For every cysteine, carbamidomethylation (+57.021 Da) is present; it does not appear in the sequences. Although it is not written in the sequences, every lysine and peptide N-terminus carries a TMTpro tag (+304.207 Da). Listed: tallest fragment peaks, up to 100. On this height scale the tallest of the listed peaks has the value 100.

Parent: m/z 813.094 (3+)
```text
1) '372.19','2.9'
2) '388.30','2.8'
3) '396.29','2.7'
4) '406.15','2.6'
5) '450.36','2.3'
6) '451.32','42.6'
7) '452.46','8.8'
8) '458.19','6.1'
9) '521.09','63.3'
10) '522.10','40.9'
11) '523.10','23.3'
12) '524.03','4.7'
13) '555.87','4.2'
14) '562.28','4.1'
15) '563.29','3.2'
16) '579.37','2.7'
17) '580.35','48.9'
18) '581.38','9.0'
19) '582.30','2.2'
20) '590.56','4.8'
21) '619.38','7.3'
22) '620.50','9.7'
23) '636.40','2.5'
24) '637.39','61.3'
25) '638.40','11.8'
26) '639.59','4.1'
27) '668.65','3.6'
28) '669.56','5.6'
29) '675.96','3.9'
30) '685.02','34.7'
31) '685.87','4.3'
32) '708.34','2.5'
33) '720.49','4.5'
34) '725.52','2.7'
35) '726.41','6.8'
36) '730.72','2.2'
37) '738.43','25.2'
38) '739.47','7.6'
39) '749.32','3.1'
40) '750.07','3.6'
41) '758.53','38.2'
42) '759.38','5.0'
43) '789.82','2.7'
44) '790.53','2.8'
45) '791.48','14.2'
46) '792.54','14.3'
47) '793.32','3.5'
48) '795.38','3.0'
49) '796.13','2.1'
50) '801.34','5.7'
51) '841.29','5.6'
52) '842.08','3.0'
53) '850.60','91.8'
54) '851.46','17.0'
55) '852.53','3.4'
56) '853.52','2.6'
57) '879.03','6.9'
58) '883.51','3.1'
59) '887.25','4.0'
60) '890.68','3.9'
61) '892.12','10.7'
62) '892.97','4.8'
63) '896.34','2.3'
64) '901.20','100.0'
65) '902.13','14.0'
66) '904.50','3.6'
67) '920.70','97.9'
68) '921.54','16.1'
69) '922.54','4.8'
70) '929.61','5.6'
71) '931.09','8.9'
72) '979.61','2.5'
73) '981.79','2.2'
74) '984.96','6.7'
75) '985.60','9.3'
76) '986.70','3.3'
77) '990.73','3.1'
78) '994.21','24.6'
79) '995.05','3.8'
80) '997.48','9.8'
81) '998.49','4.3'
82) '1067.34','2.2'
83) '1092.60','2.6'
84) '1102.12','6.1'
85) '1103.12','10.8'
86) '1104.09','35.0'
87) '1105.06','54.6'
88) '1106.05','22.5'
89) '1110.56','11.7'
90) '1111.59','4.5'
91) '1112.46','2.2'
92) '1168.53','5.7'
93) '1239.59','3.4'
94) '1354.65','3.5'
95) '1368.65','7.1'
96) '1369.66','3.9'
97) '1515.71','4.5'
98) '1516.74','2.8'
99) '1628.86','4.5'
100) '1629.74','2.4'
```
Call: EEYN[+0.9840]GVIEEFLATGEK
Confidence: almost certain
Runners-up: none found
Modified residues: deamidation on N4; Molecular formula: C97[13C]14H171N19[15N]4O37; Intensity explained: 59%; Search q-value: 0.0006; Taxon: Homo sapiens; Neutral mass: 2436.260 Da; Residues the ladder does not order: E1-Y3, G5-V6
Ions assigned: 901.20: b13²⁺ | 920.70: b14-H2O²⁺ | 850.60: b12²⁺ | 637.39: y3 | 580.35: y2 | 451.32: y1 | 758.53: b10²⁺ | 685.02: b9²⁺ | 738.43: y4 | 994.21: b15²⁺ | 792.54: y5-NH3 | 791.48: y5-H2O | 638.40: y3+i | 1110.56: b7 | 892.12: b13-H2O²⁺ | 997.48: b6 | 620.50: b8²⁺ | 581.38: y2+i | 452.46: y1+i | 739.47: y4+i | 619.38: y3-H2O | 1368.65: b9 | 726.41: b3 | 841.29: b4 | 1515.71: b10 | 1628.86: b11 | 1111.59: b7+i | 998.49: b6+i | 1369.66: b9+i | 904.50: y6-H2O | 1239.59: b8 | 1516.74: b10+i | 1092.60: b7-H2O | 708.34: b3-H2O | 1629.74: b11+i

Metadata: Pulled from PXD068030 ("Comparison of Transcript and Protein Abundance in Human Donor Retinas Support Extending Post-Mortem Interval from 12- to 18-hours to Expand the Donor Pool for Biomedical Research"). Species of origin: Homo sapiens. Sample details: material: retina (macular punch inferior to fovea); mixed in multiplex: post-mortem interval 12 h and 18 h, 7 donors; fraction: high pH fraction 22% acetonitrile. The protein sample was treated with trypsin for digestion. Fragmentation was carried out by CID, with Orbitrap Eclipse as the instrument. MS2 resolution: low (0.5 m/z tolerance).